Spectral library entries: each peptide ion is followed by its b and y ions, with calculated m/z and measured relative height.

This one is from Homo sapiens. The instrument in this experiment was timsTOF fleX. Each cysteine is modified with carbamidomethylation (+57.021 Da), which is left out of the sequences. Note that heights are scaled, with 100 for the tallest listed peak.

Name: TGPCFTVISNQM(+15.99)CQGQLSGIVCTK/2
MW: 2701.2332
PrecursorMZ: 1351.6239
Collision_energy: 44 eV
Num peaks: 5
408.191 31 y3
764.397 57 y7
876.428 41 b8
1062.561 46 y10
1352.597 100 b12

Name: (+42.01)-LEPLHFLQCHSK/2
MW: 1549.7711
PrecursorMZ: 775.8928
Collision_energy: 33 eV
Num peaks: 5
659.293 100 y5
772.377 41 y6
779.409 68 b6
892.493 13 b7
1180.582 32 b9

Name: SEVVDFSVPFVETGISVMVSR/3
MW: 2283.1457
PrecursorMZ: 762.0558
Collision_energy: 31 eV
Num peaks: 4
539.782 97 y10^2
848.466 21 y8
1034.543 100 y19^2
1177.625 35 y11

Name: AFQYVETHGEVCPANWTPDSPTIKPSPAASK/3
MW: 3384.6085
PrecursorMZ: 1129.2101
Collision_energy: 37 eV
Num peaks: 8
592.338 34 y12^2
657.357 53 y7
898.963 60 y17^2
983.007 67 y19^2
995.941 100 b17^2
1324.642 63 y25^2
1395.748 46 y14
1421.615 26 b12

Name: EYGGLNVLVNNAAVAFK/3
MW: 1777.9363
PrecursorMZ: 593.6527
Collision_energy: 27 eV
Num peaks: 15
365.218 76 y3
464.287 52 y4
520.240 41 b5
523.803 83 y10^2
535.324 55 y5
606.361 48 y6
634.283 47 b6
720.404 42 y7
733.352 45 b7
834.447 64 y8
846.436 67 b8
933.515 100 y9
945.504 25 b9
1046.599 63 y10
1244.627 19 b12

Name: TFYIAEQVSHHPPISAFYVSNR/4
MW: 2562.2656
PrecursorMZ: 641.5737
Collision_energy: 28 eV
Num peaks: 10
319.666 92 y5^2
376.194 95 y3
475.262 58 y4
638.326 100 y5
853.409 13 b7
854.428 30 b15^2
889.947 12 b16^2
943.463 51 y8
963.481 79 b17^2
1045.013 94 b18^2

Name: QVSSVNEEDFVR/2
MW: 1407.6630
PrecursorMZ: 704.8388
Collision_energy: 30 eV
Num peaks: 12
402.198 15 b4
421.256 43 y3
501.267 37 b5
536.283 72 y4
665.325 35 y5
794.368 100 y6
873.395 40 b8
908.411 18 y7
1007.479 22 y8
1094.511 88 y9
1135.490 15 b10
1181.543 40 y10

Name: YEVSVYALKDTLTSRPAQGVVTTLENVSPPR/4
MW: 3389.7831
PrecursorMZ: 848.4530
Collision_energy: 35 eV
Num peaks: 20
293.113 79 b2
369.224 70 y3
456.251 64 y8^2
456.257 32 y4
555.325 45 y5
656.367 42 y12^2
669.368 100 y6
798.410 60 y7
863.954 33 b15^2
911.495 38 y8
1005.042 67 y19^2
1012.542 21 y9
1040.539 59 b19^2
1090.073 19 b20^2
1113.590 48 y10
1139.608 55 b21^2
1190.131 21 b22^2
1212.658 42 y11
1240.655 40 b23^2
1297.197 11 b24^2